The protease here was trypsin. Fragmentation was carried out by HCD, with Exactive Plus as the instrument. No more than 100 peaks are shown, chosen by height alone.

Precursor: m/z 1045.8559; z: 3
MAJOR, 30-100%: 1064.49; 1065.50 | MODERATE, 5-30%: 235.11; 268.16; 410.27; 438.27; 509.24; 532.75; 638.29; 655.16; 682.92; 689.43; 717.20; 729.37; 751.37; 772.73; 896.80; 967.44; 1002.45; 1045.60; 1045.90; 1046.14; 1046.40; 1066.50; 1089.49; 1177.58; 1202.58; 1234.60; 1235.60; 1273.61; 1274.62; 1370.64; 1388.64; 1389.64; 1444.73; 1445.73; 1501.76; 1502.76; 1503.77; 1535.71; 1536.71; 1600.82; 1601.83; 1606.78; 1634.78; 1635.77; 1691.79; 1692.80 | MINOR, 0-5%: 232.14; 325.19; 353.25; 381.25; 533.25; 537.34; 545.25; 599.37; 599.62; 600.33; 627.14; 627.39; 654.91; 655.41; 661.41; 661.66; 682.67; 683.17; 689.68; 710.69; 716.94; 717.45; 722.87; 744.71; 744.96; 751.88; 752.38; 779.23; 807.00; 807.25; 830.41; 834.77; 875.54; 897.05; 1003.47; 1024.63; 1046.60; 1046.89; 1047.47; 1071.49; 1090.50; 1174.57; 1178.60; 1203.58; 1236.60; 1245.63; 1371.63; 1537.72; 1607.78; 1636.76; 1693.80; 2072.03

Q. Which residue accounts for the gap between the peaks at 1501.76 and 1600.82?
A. Delta = 99.06; match: valine (V) (residue mass 99.07).

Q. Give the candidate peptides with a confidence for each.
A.
1. RLGC[Carbamidomethyl]LETGDSLADFVGPLGLPSEIENYGR, probability 0.99

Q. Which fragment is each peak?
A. 232.14 y2+, 509.24 y4+, 638.29 y5+, 751.37 y6+, 967.44 y8+, 1064.49 y9+, 532.75 y9++, 1177.58 y10+, 1234.60 y11+, 1444.73 y13+, 722.87 y13++, 1501.76 y14+, 1600.82 y15+, 600.33 b5+, 729.37 b6+, 830.41 b7+, 1002.45 b9+, 1089.49 b10+, 545.25 b10++, 1202.58 b11+, 1273.61 b12+, 1388.64 b13+, 1535.71 b14+, 1634.78 b15+, 1691.79 b16+, 2072.03 b20+, 1047.47 y9-NH3+, 1071.49 b10-H2O+, 1174.57 a11+, 1606.78 a15+, 268.16 internal-GPL, 325.19 internal-GPLG, 381.25 internal-PLGL, 533.25 y9++ iso1, 752.38 y6+ iso1, 1003.47 b9+ iso1, 1065.50 y9+ iso1, 1066.50 y9+ iso2, 1090.50 b10+ iso1, 1203.58 b11+ iso1, 1235.60 y11+ iso1, 1236.60 y11+ iso2, 1274.62 b12+ iso1, 1389.64 b13+ iso1, 1445.73 y13+ iso1, 1502.76 y14+ iso1, 1503.77 y14+ iso2, 1536.71 b14+ iso1, 1537.72 b14+ iso2, 1601.83 y15+ iso1, 1607.78 a15+ iso1, 1635.77 b15+ iso1, 1692.80 b16+ iso1, 1693.80 b16+ iso2

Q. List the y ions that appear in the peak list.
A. y2, y4, y5, y6, y8, y9, y10, y11, y13, y14 and y15.

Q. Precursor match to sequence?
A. The expected m/z is 1045.8520, making the error +3.7 ppm.

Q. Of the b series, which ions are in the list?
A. b5, b6, b7, b9, b10, b11, b12, b13, b14, b15, b16 and b20.

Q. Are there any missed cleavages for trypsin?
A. 1, on the C-terminal side of R1.